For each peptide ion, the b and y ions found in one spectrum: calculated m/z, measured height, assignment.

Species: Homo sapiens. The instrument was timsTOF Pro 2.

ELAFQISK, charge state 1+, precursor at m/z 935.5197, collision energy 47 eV
347.229 100 y3
461.239 51 b4
475.287 79 y4
589.298 59 b5
693.393 70 y6
702.382 100 b6

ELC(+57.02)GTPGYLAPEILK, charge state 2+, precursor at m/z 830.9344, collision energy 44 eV
260.197 66 y2
373.281 68 y3
403.165 46 b3
460.186 51 b4
561.234 24 b5
599.376 100 y5
658.286 57 b6
670.413 33 y6
715.308 74 b7
783.497 54 y7
946.561 17 y8
1003.582 29 y9
1062.492 43 b10
1100.635 60 y10
1201.683 32 y11
1258.704 67 y12
1288.588 46 b12

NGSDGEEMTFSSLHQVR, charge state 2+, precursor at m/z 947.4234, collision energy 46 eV
402.246 50 y3
539.305 86 y4
652.389 68 y5
689.237 30 b7
739.421 76 y6
826.453 100 y7
921.325 69 b9
973.521 66 y8
1074.569 26 y9
1205.609 82 y10

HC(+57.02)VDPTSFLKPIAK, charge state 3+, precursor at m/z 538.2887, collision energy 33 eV
298.097 75 b2
397.165 48 b3
428.287 70 y4
452.287 55 y8^2
512.192 100 b4
556.382 39 y5
609.245 14 b5
669.466 45 y6
710.293 19 b6
797.325 47 b7
816.534 29 y7
903.566 34 y8
1004.614 4 y9
1057.477 33 b9

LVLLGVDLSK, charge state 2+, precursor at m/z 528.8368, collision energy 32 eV
234.145 62 y2
326.244 73 b3
347.229 34 y3
462.256 37 y4
618.346 100 y6
731.430 69 y7
844.514 33 y8